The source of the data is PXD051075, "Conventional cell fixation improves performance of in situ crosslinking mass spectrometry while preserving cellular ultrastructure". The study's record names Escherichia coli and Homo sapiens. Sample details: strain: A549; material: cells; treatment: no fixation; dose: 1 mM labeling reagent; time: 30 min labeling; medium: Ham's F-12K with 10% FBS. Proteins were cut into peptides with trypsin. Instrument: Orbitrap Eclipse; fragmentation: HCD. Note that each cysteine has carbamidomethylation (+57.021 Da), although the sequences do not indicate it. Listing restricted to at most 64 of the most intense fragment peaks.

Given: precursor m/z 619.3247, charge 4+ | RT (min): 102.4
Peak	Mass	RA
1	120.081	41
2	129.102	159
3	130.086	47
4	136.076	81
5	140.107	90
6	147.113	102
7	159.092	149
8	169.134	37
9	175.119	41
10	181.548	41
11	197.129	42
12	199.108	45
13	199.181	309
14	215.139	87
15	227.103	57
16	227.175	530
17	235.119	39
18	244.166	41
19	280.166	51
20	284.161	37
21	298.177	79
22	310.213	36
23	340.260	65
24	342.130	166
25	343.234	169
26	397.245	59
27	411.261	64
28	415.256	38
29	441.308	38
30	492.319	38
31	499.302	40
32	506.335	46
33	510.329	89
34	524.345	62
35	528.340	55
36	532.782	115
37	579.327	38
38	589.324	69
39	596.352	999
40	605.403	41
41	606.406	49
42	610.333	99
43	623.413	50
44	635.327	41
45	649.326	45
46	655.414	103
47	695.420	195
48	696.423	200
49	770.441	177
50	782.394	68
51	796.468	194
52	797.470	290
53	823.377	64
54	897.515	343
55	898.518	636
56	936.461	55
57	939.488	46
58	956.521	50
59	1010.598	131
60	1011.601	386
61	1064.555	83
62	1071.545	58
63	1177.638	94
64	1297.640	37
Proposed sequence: IKPHLMSQELPEDWDK[Propionyl]QPVK, probability 40%
Fragment assignments:
129.102	y1-H2O
130.086	y1-NH3
147.113	y1
159.092	imm. W
343.234	y3
532.782	b9^2+
589.324	b10^2+
649.326	y10^2+
655.414	y5
770.441	y6
939.488	y7-NH3
956.521	y7
1064.555	b9
1071.545	y8
1177.638	b10
1297.640	y10